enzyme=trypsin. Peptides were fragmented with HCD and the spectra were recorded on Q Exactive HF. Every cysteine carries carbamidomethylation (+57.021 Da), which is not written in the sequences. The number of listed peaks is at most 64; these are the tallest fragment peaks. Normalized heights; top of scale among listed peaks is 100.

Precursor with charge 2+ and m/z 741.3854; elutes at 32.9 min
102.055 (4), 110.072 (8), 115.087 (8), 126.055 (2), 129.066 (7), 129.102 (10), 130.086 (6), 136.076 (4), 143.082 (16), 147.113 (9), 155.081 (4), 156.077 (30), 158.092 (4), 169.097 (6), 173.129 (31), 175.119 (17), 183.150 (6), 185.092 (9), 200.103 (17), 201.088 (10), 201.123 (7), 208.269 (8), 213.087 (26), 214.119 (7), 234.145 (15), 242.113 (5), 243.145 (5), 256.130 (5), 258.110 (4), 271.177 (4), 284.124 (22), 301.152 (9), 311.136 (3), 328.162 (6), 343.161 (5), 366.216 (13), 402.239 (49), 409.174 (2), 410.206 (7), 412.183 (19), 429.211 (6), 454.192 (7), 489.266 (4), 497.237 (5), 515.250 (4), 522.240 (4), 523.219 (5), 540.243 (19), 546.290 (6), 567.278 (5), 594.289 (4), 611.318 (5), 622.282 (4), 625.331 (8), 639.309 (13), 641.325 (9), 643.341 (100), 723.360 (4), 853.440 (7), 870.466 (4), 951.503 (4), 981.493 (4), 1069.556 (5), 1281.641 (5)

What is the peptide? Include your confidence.
SLPDAQQVPGSPASK
Match confidence: high
Lower-ranked matches: none

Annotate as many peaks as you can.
[(129.102, "y1-H2O"), (130.086, "y1-NH3"), (147.113, "y1"), (155.081, "internal PG"), (169.097, "internal PA"), (173.129, "a2"), (185.092, "internal SP"), (200.103, "internal AQ"), (201.123, "b2"), (213.087, "internal PD"), (234.145, "y2"), (242.113, "internal PGS"), (256.130, "internal SPA"), (284.124, "internal PDA"), (328.162, "internal AQQ"), (343.161, "internal SPAS"), (410.206, "internal PGSPA"), (412.183, "internal PDAQ"), (489.266, "y5"), (497.237, "internal PGSPAS"), (540.243, "internal PDAQQ"), (546.290, "y6"), (594.289, "b6-H2O"), (625.331, "y7-H2O"), (639.309, "internal PDAQQV"), (641.325, "y13++"), (643.341, "y7"), (853.440, "y9-NH3"), (870.466, "y9"), (981.493, "y10-NH3"), (1069.556, "y11"), (1281.641, "y13")]

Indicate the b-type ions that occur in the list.
b2.

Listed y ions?
y1, y2, y5, y6, y7, y9, y11 and y13.

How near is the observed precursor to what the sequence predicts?
That is an error of +2.7 ppm, since the calculated m/z is 741.3834.